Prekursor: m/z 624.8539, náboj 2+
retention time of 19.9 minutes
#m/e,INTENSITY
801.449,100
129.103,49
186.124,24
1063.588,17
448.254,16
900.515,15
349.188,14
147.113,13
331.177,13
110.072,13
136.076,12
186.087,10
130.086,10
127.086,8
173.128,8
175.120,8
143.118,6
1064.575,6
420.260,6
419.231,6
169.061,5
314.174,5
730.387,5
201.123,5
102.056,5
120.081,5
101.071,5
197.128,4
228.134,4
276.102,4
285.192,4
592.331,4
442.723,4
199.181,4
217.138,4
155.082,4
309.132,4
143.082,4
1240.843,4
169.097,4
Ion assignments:
y1	175.120
y7	801.449
y8	900.515
y9	1063.588
b2	186.124
b3	349.188
b4	448.254
b2-NH3	169.097
b3-H2O	331.177
a4	420.260
int VP	197.128
Imm-E	102.056
Imm-Y	136.076
ID: GKYVPVSETIR
Match confidence: probable
Modified residues: none | Elemental formula: C56H93N15O17 | Calculated mass: 1247.6874 Da | Error: +4.7 ppm | Intensity explained: 54% | From protein: ATP synthase subunit beta (atpD, B0MJ77)

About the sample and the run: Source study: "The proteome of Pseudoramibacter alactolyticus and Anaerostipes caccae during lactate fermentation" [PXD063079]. Species in the dataset: Anaerostipes caccae and Pseudoramibacter alactolyticus. Sample conditions: material: cells; time: mid-exponential phase. The peptides result from digestion with trypsin. The mass spectrometer used was Q Exactive, with HCD as the fragmentation method.